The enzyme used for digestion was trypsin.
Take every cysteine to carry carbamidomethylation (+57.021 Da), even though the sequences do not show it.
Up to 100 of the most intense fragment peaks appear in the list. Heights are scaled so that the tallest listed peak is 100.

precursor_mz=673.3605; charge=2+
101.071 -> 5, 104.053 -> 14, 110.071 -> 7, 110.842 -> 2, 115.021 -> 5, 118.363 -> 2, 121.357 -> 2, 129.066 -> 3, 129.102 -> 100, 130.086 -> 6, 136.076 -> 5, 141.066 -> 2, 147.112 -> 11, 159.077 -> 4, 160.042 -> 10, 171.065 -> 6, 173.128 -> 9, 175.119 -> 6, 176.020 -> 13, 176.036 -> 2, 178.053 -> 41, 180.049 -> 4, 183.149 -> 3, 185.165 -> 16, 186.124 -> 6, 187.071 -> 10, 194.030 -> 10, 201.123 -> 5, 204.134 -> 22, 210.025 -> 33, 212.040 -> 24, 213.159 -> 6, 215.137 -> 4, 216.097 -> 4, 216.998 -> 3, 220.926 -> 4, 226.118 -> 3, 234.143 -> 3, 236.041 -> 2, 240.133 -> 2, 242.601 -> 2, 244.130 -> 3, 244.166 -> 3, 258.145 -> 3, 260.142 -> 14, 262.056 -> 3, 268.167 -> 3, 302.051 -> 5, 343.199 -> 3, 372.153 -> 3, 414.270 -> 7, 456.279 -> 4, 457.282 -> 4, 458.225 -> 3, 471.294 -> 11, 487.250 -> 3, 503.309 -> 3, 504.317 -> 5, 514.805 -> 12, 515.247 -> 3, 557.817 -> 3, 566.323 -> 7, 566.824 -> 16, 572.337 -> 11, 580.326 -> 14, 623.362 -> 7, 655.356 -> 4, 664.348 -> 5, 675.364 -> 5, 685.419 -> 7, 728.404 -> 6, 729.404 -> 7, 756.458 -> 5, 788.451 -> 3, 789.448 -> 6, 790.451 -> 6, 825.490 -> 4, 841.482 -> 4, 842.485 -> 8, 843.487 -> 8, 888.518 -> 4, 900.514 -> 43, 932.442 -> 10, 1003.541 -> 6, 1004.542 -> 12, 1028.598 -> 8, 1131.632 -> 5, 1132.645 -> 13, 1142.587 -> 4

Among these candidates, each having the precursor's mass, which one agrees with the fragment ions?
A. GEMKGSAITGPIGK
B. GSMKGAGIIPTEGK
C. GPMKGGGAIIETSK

It is A, GEMKGSAITGPIGK. b and y ion matches: 16 for A, 3 for B and 2 for C.

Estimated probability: 99%
Assignments: 147.112 y1 +K, 204.134 y2 +G, 414.270 y4 +PI, 471.294 y5 +G, 572.337 y6 +T, 685.419 y7 +I, 756.458 y8 +A, 843.487 y9 +S, 900.514 y10 +G, 1028.598 y11 +K, 514.805 y11^2+, 580.326 y12^2+ +M, 187.071 b2 +GE, 932.442 b10, 515.247 b11^2+ +P, 1142.587 b12 +I, 129.102 y1-H2O, 130.086 y1-NH3, 186.124 y2-H2O, 825.490 y9-H2O, 159.077 a2, 664.348 parent-H2O^2+, 216.097 internal GSA, 104.053 immonium M